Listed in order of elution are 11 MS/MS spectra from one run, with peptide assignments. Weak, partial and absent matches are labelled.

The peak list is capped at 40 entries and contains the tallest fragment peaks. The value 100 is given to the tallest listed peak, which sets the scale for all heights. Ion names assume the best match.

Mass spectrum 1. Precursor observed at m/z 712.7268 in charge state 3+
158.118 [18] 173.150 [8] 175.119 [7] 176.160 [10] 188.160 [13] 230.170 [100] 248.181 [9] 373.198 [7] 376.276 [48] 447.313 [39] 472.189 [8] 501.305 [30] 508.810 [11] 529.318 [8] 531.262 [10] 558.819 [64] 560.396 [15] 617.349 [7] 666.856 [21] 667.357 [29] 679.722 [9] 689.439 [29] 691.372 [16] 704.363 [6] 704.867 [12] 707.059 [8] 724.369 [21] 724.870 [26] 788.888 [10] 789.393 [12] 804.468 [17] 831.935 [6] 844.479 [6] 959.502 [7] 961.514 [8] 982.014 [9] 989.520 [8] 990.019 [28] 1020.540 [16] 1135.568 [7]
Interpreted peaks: 376.28 = y1; 447.31 = y2; 560.40 = y3; 689.44 = y4; 804.47 = y5; 1020.54 = y7; 1135.57 = y8; 529.32 = b2; 501.31 = b4(2+); 558.82 = b5(2+); 666.86 = b7(2+); 724.37 = b8(2+); 788.89 = b9(2+); 230.17 = tag ion; 667.36 = b7(2+) 13C; 724.87 = b8(2+) 13C; 789.39 = b9(2+) 13C
Ranking: {"(+229.16)-AK(+100.02)K(+229.16)DDTDDEIAK(+229.16)": "fairly high, 90%"}

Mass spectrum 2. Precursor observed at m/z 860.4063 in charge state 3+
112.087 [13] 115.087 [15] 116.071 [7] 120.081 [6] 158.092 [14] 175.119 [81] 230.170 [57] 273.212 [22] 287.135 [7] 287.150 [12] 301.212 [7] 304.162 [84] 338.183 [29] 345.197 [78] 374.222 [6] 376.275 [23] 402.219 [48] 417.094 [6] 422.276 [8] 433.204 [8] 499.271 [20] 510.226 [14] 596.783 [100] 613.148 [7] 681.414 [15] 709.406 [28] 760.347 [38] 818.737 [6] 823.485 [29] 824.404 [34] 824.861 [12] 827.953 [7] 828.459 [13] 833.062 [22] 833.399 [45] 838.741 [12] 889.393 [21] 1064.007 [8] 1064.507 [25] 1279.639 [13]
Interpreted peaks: 175.12 = y1; 304.16 = y2; 433.20 = y3; 760.35 = y6; 889.39 = y7; 596.78 = y9(2+); 345.20 = b1; 402.22 = b2; 499.27 = b3; 709.41 = b5; 158.09 = y1-NH3; 287.14 = y2-NH3; 1064.51 = b17-H2O(2+); 374.22 = a2; 681.41 = a5; 838.74 = prec-CH4SO(3+); 112.09 = imm. R-NH3; 120.08 = imm. F; 230.17 = tag ion
Ranking: {"(+229.16)-DGPPLRGSN(+0.98)M(+15.99)DFREPTEEER at M+1": "fairly high, 85%", "(+229.16)-DGPPLRGSNM(+15.99)DFREPTEEER at M+2": "very low, 5%"}
Either deamidation, or the instrument picked a heavier isotope.

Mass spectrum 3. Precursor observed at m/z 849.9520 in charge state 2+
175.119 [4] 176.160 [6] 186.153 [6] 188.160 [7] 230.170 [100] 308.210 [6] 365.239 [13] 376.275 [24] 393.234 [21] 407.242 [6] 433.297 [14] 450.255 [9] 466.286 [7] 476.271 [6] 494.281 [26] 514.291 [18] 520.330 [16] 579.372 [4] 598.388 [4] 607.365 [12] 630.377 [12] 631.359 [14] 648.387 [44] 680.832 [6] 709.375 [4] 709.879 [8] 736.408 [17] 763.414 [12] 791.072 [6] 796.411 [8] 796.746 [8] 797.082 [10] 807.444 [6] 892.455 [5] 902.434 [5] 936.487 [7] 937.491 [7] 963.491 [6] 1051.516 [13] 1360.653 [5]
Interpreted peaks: 376.28 = y1; 433.30 = y2; 520.33 = y3; 648.39 = y4; 763.41 = y5; 892.46 = y6; 963.49 = y7; 393.23 = b1; 494.28 = b2; 607.37 = b3; 736.41 = b4; 807.44 = b5; 936.49 = b6; 1051.52 = b7; 630.38 = y4-H2O; 631.36 = y4-NH3; 476.27 = b2-H2O; 365.24 = a1; 466.29 = a2; 579.37 = a3; 230.17 = tag ion; 937.49 = b6 13C
Ranking: {"(+229.16)-YTIEAEN(+0.98)QSGK(+229.16)": "high, 99%"}

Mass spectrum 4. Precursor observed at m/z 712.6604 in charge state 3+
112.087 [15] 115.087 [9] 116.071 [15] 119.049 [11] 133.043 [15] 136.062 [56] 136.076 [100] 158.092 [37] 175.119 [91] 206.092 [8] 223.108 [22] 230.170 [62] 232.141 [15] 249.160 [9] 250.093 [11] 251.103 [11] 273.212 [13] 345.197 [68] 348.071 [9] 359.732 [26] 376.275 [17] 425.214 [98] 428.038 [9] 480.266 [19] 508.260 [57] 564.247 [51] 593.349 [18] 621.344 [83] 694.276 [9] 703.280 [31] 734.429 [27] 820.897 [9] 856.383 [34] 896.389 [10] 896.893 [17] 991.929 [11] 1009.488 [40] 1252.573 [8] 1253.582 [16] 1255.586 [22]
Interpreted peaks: 175.12 = y1; 425.21 = y3; 694.28 = y6; 564.25 = y9(2+); 896.39 = y14(2+); 345.20 = b1; 508.26 = b2; 621.34 = b3; 734.43 = b4; 1009.49 = b6; 856.38 = b12(2+); 158.09 = y1-NH3; 480.27 = a2; 593.35 = a3; 223.11 = internal SY-CO; 251.10 = internal SY; 112.09 = imm. R-NH3; 133.04 = imm. C(cam); 136.08 = imm. Y; 230.17 = tag ion; 896.89 = y14(2+) 13C
Ranking: {"(+229.16)-DYLLC(+57.02)DYNRDGD(-18.01)SYR": "low, 45%", "(+229.16)-DYLLC(+57.02)DYNRD(-18.01)GDSYR": "low, 45%"}
The doubt is over which residue is modified.

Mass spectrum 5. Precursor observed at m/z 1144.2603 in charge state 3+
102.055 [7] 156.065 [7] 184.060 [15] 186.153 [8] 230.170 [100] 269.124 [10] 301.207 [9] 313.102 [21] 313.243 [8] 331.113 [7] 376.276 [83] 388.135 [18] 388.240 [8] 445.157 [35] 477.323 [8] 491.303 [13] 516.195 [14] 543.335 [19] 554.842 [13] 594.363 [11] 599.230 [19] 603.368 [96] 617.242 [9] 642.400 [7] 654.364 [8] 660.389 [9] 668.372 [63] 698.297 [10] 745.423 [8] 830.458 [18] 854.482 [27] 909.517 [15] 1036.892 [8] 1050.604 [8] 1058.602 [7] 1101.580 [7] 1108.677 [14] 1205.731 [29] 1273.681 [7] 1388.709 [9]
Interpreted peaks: 376.28 = y1; 491.30 = y2; 654.36 = y3; 1108.68 = y5; 554.84 = y5(2+); 1205.73 = y6; 603.37 = y6(2+); 660.39 = y7(2+); 1273.68 = b10; 1388.71 = b11; 594.36 = y6-H2O(2+); 830.46 = internal PPK(+229.16)YD; 102.06 = imm. E; 230.17 = tag ion
Ranking: {"(+229.16)-TEGGATVTVK(+100.02)DDQVFSM(+15.99)NPPK(+229.16)YDK(+229.16)": "very low, 35%"}

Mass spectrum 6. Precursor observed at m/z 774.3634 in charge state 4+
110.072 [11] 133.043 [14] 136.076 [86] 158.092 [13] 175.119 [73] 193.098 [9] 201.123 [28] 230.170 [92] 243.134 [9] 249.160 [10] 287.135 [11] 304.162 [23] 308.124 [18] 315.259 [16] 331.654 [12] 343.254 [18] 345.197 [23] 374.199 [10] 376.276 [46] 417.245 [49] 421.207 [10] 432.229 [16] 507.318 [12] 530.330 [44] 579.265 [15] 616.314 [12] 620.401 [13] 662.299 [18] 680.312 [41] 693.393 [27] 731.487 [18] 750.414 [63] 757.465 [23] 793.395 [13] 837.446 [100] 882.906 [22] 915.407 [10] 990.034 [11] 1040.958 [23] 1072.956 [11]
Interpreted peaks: 175.12 = y1; 304.16 = y2; 417.25 = y3; 530.33 = y4; 693.39 = y5; 750.41 = y6; 837.45 = y7; 345.20 = b1; 432.23 = b2; 579.27 = b3; 680.31 = b4; 793.40 = b5; 1072.96 = b17(2+); 158.09 = y1-NH3; 287.14 = y2-NH3; 616.31 = b4-CH4SO; 662.30 = b4-H2O; 201.12 = internal IS; 243.13 = internal IE; 308.12 = internal SGY; 421.21 = internal ISGY; 133.04 = imm. C(cam); 136.08 = imm. Y; 230.17 = tag ion
Ranking: {"(+229.16)-DSM(+15.99)TLC(+57.02)W(+3.99)SRPETDGGSDISGYIIER": "medium, 75%"}

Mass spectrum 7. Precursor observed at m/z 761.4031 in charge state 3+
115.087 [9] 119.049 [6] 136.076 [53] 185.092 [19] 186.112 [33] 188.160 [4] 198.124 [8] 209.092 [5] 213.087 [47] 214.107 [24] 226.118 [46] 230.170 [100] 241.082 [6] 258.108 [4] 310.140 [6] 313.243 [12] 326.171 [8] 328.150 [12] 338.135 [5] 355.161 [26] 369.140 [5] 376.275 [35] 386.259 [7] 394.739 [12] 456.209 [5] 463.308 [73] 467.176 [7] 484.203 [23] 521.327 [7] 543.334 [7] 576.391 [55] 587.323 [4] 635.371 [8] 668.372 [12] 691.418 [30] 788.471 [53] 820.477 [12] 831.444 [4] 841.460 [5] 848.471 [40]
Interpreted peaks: 376.28 = y1; 463.31 = y2; 576.39 = y3; 691.42 = y4; 788.47 = y5; 394.74 = y5(2+); 848.47 = b4; 831.44 = b4-NH3; 820.48 = a4; 185.09 = internal PD-CO; 198.12 = internal PQ-CO; 213.09 = internal PD; 226.12 = internal PQ; 258.11 = internal QE; 326.17 = internal K(+100.02)P; 355.16 = internal PQE; 484.20 = internal PQEE; 136.08 = imm. Y; 230.17 = tag ion
Ranking: {"(+229.16)-LNYK(+100.02)PQEEYPDLSK(+229.16)": "low, 40%"}

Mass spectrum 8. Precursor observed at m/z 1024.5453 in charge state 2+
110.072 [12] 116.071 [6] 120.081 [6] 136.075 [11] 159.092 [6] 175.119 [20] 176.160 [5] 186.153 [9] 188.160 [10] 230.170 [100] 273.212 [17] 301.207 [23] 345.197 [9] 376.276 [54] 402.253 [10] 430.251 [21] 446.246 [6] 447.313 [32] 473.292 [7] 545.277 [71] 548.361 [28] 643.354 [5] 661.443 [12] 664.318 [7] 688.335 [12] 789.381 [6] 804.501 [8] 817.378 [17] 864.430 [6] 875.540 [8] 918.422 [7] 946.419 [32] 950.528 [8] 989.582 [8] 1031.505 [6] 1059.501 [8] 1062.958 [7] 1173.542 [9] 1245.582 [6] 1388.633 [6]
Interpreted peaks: 376.28 = y1; 447.31 = y2; 548.36 = y3; 661.44 = y4; 804.50 = y5; 875.54 = y6; 989.58 = y7; 301.21 = b1; 430.25 = b2; 545.28 = b3; 688.34 = b4; 817.38 = b5; 946.42 = b6; 1059.50 = b7; 1173.54 = b8; 273.21 = a1; 402.25 = a2; 789.38 = a5; 918.42 = a6; 1031.51 = a7; 230.17 = tag ion
Ranking: {"(+229.16)-AEDE(+14.02)EEINAE(+14.02)LTAK(+229.16)": "fairly high, 90%"}

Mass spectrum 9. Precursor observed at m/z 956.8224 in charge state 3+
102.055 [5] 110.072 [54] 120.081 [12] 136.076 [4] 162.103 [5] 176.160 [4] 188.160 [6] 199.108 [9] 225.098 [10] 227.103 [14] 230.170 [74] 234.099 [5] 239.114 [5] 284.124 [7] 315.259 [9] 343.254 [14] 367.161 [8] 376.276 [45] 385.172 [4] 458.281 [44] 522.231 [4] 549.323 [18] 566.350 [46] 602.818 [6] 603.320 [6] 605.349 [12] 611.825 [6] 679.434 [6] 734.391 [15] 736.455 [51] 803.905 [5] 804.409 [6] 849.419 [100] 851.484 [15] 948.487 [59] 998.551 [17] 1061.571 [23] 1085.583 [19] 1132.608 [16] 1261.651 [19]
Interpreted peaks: 803.91 = y14(2+); 1261.65 = y22(2+); 458.28 = b2; 948.49 = b6; 102.06 = imm. E; 110.07 = imm. H; 120.08 = imm. F; 230.17 = tag ion; 804.41 = y14(2+) 13C
Ranking: {"(+229.16)-DLDIFDRVGHSTAHDEIIPMSIR at M+2": "low, 50%"}

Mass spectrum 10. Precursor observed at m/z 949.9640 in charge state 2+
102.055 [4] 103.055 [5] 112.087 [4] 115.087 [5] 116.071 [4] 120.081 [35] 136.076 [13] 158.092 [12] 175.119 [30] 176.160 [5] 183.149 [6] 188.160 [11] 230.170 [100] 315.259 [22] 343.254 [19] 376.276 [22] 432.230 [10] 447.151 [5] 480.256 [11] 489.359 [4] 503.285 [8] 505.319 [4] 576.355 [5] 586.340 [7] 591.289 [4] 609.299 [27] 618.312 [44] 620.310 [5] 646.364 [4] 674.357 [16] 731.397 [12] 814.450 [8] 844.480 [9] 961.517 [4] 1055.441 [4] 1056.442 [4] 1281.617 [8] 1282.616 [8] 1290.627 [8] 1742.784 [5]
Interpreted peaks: 175.12 = y1; 480.26 = y4; 609.30 = y5; 1055.44 = y9; 1281.62 = y11; 343.25 = b1; 503.29 = b2; 618.31 = b3; 731.40 = b4; 844.48 = b5; 1290.63 = b9; 158.09 = y1-NH3; 591.29 = y5-H2O; 315.26 = a1; 447.15 = internal SD(-18.01)FD; 102.06 = imm. E; 112.09 = imm. R-NH3; 120.08 = imm. F; 230.17 = tag ion; 1056.44 = y9 13C; 1282.62 = y11 13C
Ranking: {"(+229.16)-IC(+57.02)DLLSD(-18.01)FDEFSAR": "low, 40%", "(+229.16)-IC(+57.02)DLLSDFD(-18.01)EFSAR": "low, 40%", "(+229.16)-IC(+57.02)DLLS(-18.01)DFDEFSAR": "very low, 10%"}
The doubt is over which residue is modified.

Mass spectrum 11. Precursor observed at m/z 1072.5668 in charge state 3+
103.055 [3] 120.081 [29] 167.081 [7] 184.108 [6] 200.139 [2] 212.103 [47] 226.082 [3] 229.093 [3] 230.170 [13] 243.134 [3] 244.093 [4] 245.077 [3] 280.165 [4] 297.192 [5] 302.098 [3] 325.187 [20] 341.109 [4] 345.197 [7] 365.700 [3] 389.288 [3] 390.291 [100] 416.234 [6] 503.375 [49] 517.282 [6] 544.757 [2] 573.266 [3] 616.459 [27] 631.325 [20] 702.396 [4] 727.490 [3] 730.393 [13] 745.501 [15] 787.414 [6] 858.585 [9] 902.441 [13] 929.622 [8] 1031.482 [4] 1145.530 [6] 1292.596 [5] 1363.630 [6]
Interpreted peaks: no assignments
Ranking: no confident match

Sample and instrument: The sample analysed here came from Mus musculus. Experimental condition: strain: C57BL/6 background; material: tibialis anterior muscle; health: mixed: healthy and Duchenne muscular dystrophy models; time: 16 weeks of age; multiplexed genotypes: wild type, mdx, mdx52 (3 mice each); fraction: IEF fraction 17. Protease: trypsin. Data were collected with HCD fragmentation on Q Exactive.